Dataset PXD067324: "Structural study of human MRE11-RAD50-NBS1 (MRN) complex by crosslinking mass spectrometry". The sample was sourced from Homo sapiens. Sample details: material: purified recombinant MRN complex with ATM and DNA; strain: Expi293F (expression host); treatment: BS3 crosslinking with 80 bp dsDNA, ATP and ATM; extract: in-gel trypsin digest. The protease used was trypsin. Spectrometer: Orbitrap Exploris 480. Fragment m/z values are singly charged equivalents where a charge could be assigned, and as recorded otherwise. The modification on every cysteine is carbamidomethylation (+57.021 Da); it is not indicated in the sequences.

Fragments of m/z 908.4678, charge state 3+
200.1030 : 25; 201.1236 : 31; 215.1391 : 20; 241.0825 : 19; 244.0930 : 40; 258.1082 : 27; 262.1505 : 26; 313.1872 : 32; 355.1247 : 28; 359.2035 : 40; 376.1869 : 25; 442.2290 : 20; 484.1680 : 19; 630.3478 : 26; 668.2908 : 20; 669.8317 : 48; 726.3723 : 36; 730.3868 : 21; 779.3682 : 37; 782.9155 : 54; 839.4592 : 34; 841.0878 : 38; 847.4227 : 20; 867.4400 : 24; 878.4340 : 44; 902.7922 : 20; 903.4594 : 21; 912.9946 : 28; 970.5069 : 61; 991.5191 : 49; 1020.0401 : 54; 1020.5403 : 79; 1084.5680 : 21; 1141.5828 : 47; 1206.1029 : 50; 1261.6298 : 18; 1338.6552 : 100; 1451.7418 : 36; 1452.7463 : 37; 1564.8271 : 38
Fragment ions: 262.1505 = y2 | 359.2035 = y3 | 730.3868 = y6 | 867.4400 = y7 | 1338.6552 = y12 | 669.8317 = y12²⁺ | 1451.7418 = y13 | 726.3723 = y13²⁺ | 1564.8271 = y14 | 782.9155 = y14²⁺ | 839.4592 = y15²⁺ | 912.9946 = y16²⁺ | 970.5069 = y17²⁺ | 1020.0401 = y18²⁺ | 1084.5680 = y19²⁺ | 1141.5828 = y20²⁺ | 1206.1029 = y21²⁺ | 313.1872 = b3 | 442.2290 = b4 | 1261.6298 = y22-NH3²⁺ | 668.2908 = b6-NH3 | 902.7922 = precursor-NH3³⁺ | 200.1030 = int. AQ | 244.0930 = int. EN | 258.1082 = int. QE | 376.1869 = int. DFI | 1020.5403 = y18²⁺+i | 1452.7463 = y13+i
Proposed peptide: LAQENEVDFILLGGD(-18.01)LFHENKPSR
Match confidence: 85%
Modified residues: dehydration on D15
Molecular formula: C122H187N33O38
Error: +3.7 ppm
Intensity explained: 75%
Bonds covered: 14 of 23
Organism: Homo sapiens
Measured neutral mass: 2722.382 Da
Order taken from the database: L1-Q3, G13-F17, E19-K21, S23-R24